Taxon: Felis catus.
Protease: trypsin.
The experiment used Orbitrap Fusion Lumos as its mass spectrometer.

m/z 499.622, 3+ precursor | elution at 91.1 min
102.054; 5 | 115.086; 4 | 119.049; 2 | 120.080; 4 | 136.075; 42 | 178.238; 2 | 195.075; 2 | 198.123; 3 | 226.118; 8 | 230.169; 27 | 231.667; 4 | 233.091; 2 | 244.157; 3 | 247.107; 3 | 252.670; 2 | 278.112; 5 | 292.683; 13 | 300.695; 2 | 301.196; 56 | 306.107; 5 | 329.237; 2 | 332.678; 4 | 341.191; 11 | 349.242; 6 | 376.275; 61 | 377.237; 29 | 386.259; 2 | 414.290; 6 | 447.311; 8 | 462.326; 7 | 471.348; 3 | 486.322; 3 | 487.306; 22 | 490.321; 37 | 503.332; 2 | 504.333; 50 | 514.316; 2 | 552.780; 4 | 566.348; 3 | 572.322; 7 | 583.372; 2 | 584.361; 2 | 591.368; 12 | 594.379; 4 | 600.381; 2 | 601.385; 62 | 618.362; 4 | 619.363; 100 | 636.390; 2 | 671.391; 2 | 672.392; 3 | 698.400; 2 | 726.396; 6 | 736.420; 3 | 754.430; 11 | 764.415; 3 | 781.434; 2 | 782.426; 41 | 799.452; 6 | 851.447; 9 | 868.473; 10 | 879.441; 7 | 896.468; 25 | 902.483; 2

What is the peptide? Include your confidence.
(+229.16)-FIEYNPQK(+229.16)
P(correct): 99%

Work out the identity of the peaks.
102.05,E immonium
120.08,F immonium
136.08,Y immonium
198.12,internal PQ-CO
226.12,internal PQ
230.17,intact tag
244.16,y2-NH3++
252.67,y2++
278.11,internal YN
292.68,y3-NH3++
301.20,y3++
349.24,a1
376.28,y1
377.24,b1
462.33,a2
486.32,y2-H2O
487.31,y2-NH3
490.32,b2
504.33,y2
583.37,y3-H2O
584.36,y3-NH3
591.37,a3
601.39,y3
619.36,b3
698.40,y4-NH3
754.43,a4
764.42,b4-H2O
782.43,b4
868.47,a5
879.44,b5-NH3
896.47,b5

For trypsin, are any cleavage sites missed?
None present.

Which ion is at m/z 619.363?
Assignment for m/z 619.363: b3, i.e. the first 3 residues (FIE), charge 1+.

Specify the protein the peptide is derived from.
Sulfotransferase (LOC101091113, A0ABI7XJ22), residues 96 to 103.

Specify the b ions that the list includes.
b1, b2, b3, b4 and b5.